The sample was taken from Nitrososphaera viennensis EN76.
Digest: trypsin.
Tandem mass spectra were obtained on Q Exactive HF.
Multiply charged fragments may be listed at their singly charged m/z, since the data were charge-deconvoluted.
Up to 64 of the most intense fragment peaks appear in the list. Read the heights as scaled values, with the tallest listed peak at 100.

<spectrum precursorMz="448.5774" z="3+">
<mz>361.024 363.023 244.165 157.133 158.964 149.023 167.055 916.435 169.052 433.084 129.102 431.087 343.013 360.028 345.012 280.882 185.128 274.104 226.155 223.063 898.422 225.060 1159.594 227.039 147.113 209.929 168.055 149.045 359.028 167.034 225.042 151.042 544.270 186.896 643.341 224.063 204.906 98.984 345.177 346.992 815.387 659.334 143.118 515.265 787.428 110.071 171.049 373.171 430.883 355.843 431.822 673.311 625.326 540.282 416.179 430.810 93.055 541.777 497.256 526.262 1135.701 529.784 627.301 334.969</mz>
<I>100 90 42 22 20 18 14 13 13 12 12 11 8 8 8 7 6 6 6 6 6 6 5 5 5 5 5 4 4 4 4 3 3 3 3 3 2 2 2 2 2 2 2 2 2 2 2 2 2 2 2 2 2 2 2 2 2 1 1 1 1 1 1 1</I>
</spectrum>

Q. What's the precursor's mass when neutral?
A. 1342.710 Da. Working: subtract the proton mass 1.00728 from the m/z, then multiply by 3.

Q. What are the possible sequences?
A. ALTGDVKGDKDPK [0.99]

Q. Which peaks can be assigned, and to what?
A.
244.165,y2
157.133,a2
129.102,y1-18
185.128,b2
226.155,y2-18
1159.594,y11
147.113,y1
659.334,y6
787.428,y7
541.777,b11-18(2+)

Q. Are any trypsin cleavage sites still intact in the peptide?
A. 2 altogether: after K7 and K10.